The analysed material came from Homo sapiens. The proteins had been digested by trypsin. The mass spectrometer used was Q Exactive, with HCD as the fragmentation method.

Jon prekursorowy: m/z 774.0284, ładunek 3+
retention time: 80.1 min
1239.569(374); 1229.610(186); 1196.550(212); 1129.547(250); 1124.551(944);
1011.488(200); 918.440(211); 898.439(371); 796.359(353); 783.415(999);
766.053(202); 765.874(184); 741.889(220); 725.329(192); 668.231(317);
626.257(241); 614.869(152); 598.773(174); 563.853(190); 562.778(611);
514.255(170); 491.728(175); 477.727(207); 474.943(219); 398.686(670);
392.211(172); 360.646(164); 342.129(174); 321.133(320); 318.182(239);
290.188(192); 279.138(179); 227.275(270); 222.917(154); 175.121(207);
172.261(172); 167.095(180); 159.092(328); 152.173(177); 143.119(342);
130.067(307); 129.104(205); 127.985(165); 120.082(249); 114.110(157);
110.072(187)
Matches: {"H[Carbamidomethyl]M[Oxidation]FHVAWVDPEDPYKGYR": 0.50, "[Carbamidomethyl]-HM[Oxidation]FHVAWVDPEDPYKGYR": 0.30}
Too few site-determining ions to place the modification firmly.
Annotated peaks for the first candidate:
1239.569(374) y10; 1229.610(186) ?; 1196.550(212) b9; 1129.547(250) ?; 1124.551(944) y9;
1011.488(200) ?; 918.440(211) b7-CH4SO; 898.439(371) y7; 796.359(353) b6; 783.415(999) y6;
766.053(202) ?; 765.874(184) ?; 741.889(220) ?; 725.329(192) b5; 668.231(317) ?;
626.257(241) b4; 614.869(152) ?; 598.773(174) b9++; 563.853(190) ?; 562.778(611) y9++;
514.255(170) y8++; 491.728(175) b7++; 477.727(207) ?; 474.943(219) ?; 398.686(670) b6++;
392.211(172) y6++; 360.646(164) ?; 342.129(174) b2; 321.133(320) ?; 318.182(239) ?;
290.188(192) ?; 279.138(179) ?; 227.275(270) ?; 222.917(154) ?; 175.121(207) y1;
172.261(172) ?; 167.095(180) a1; 159.092(328) W immonium; 152.173(177) ?; 143.119(342) ?;
130.067(307) ?; 129.104(205) ?; 127.985(165) ?; 120.082(249) F immonium; 114.110(157) ?;
110.072(187) H immonium